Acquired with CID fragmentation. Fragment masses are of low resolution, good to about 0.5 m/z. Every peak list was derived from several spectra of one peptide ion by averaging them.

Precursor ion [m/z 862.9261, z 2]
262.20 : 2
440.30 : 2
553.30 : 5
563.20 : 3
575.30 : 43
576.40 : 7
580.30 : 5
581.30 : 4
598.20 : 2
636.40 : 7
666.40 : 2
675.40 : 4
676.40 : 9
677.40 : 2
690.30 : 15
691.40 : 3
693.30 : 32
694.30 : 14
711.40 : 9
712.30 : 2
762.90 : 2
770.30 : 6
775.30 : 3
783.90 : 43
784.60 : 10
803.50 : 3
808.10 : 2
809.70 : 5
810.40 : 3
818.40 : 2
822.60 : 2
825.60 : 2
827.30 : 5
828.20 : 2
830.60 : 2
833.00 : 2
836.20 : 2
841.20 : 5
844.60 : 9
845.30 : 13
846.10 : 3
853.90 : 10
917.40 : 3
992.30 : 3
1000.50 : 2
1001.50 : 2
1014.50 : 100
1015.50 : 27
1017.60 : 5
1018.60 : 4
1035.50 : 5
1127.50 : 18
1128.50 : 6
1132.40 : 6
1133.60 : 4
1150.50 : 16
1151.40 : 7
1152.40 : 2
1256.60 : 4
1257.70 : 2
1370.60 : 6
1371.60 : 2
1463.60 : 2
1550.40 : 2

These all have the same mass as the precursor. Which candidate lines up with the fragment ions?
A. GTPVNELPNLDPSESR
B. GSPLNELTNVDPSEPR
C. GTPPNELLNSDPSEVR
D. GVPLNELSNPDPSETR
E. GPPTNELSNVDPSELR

Answer: A
Matching the b and y ions to the spectrum gives 17 for A, 7 for B, 3 for C, 3 for D and 1 for E.

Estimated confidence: secure
Annotated peaks: 262.20 is y2, 575.30 is y5, 576.40 is y5 isotope, 580.30 is b6-H2O, 598.20 is b6, 690.30 is y6, 691.40 is y6 isotope, 693.30 is b7-H2O, 711.40 is b7, 712.30 is b7 isotope, 783.90 is y14++, 803.50 is y7, 853.90 is precursor-H2O++, 917.40 is y8, 1014.50 is y9, 1015.50 is y9 isotope, 1017.60 is b10-H2O, 1035.50 is b10, 1127.50 is y10, 1128.50 is y10 isotope, 1150.50 is b11, 1151.40 is b11 isotope, 1256.60 is y11, 1257.70 is y11 isotope, 1370.60 is y12, 1371.60 is y12 isotope, 1463.60 is b14